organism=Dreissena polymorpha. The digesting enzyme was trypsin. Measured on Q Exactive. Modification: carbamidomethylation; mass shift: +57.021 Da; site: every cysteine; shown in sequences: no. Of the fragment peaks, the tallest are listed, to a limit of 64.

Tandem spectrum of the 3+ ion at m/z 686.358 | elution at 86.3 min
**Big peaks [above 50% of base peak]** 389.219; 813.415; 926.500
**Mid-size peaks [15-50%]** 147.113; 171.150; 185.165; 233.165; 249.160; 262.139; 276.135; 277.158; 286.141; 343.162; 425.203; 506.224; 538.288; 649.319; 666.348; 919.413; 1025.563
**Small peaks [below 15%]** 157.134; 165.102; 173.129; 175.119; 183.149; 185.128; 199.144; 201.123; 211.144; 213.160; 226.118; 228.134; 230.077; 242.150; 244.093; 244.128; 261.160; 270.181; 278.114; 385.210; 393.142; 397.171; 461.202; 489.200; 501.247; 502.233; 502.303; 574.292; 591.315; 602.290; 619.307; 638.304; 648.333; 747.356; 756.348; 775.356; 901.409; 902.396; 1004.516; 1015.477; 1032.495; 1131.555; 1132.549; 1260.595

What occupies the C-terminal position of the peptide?
K, lysine.

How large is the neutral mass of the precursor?
Take the m/z, subtract 1.00728, multiply what remains by 3, and you get 2056.052 Da.

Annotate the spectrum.
y1 147.113
y2 262.139
y3 425.203
y4 538.288
y5 666.348
y6 813.415
y7 926.500
y8 1025.563
b2 277.158
b4 506.224
b5 619.307
b6 747.356
b8 919.413
b9 1032.495
b10 1131.555
y2-H2O 244.128
y5-H2O 648.333
y5-NH3 649.319
b4-NH3 489.200
b5-NH3 602.290
b8-H2O 901.409
b8-NH3 902.396
b9-NH3 1015.477
a2 249.160
a5 591.315
LV-CO internal 185.165
LV internal 213.160
ND internal 230.077
IF-CO internal 233.165
LQ internal 242.150
QD internal 244.093
IF internal 261.160
GLV internal 270.181
FQ internal 276.135
YN internal 278.114
DGL internal 286.141
NDL internal 343.162
DGLV internal 385.210
IFQ internal 389.219
YND internal 393.142
IFQL internal 502.303
b10 iso1 1132.549

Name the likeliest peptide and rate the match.
LYNDLQDGLVIFQLYDK - 99%

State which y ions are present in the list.
y1, y2, y3, y4, y5, y6, y7 and y8.

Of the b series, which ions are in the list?
b2, b4, b5, b6, b8, b9 and b10.

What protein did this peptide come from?
Calponin-homology (CH) domain-containing protein (DPMN_006175, A0A9D4RUM4), residues 13 to 29.